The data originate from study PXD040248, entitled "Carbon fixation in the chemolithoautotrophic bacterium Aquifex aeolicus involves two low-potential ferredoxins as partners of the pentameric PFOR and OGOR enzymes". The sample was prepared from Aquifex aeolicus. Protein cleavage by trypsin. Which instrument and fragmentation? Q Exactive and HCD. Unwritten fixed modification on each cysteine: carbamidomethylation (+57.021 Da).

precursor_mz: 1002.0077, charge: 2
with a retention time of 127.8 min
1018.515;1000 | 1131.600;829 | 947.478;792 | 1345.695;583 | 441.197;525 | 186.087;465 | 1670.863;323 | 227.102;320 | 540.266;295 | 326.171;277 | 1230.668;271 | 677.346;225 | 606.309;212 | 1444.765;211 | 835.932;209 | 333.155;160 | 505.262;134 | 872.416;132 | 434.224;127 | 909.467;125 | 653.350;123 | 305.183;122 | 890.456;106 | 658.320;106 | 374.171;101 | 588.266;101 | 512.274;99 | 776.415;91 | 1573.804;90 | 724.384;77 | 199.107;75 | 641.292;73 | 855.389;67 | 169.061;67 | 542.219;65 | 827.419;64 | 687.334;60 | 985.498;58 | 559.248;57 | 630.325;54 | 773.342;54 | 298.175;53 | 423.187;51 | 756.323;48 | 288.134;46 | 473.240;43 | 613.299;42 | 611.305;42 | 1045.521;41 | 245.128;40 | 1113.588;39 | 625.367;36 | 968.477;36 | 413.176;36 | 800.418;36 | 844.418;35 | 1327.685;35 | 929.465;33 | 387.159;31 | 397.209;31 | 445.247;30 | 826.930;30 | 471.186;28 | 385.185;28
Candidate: ANFPEVDVIAGNVATAEGTK
Confidence in the match: 99%
Modified residues: none
Formula: C87H139N23O31
Error: +0.1 ppm
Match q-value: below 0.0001
Protein: Inosine-5'-monophosphate dehydrogenase (guaB, O67820)
Taxon: Aquifex aeolicus
Neutral mass: 2002.001 Da
Peak annotations: 169.061 is b2-NH3, 186.087 is b2, 199.107 is int. PE-CO, 227.102 is int. PE, 245.128 is int. FP, 305.183 is y3, 326.171 is int. PEV, 333.155 is b3, 374.171 is int. FPE, 434.224 is y4, 441.197 is int. PEVD, 473.240 is int. FPEV, 505.262 is y5, 540.266 is int. PEVDV, 542.219 is b5-NH3, 559.248 is b5, 606.309 is y6, 630.325 is a6, 641.292 is b6-NH3, 653.350 is int. PEVDVI, 658.320 is b6, 677.346 is y7, 756.323 is b7-NH3, 773.342 is b7, 776.415 is y8, 826.930 is y17-H2O 2+, 827.419 is y17-NH3 2+, 835.932 is y17 2+, 844.418 is a8, 855.389 is b8-NH3, 872.416 is b8, 890.456 is y9, 909.467 is y18 2+, 929.465 is y10-H2O, 947.478 is y10, 968.477 is b9-NH3, 985.498 is b9, 1018.515 is y11, 1113.588 is y12-H2O, 1131.600 is y12, 1230.668 is y13, 1327.685 is y14-H2O, 1345.695 is y14, 1444.765 is y15, 1573.804 is y16, 1670.863 is y17